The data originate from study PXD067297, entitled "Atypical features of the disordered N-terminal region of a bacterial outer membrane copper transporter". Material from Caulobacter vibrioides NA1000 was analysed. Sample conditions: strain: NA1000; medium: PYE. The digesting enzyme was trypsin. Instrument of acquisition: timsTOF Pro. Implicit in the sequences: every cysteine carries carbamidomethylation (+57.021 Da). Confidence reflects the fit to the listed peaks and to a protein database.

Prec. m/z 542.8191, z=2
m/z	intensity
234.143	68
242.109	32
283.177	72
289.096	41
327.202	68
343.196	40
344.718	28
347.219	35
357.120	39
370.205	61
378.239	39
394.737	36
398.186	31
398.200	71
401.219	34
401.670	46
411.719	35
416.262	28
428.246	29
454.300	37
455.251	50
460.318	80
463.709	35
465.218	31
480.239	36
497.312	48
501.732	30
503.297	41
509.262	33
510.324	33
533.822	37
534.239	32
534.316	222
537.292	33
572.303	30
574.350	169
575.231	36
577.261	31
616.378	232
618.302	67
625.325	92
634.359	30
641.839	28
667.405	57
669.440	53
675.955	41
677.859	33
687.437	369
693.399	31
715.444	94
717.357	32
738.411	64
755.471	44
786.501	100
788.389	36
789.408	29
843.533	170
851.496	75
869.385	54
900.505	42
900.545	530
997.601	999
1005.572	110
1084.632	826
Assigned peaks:
- y2, 234.143
- b3, 242.109
- VIN internal, 327.202
- a5, 370.205
- b5, 398.200
- NLIS internal, 428.246
- INLI internal, 454.300
- y4, 460.318
- precursor-H2O^2+, 533.822
- precursor-NH3^2+, 534.316
- y5, 574.350
- b7, 625.325
- y6, 687.437
- b8, 738.411
- y7, 786.501
- y8, 843.533
- b9, 851.496
- y9, 900.545
- y10, 997.601
- precursor, 1084.632
Proposed sequence: SPGGVINLISK [50%]; SPGGVINLLSK [50%]
The I/L forms fit the peaks equally well.
Neutral mass: 1083.624 Da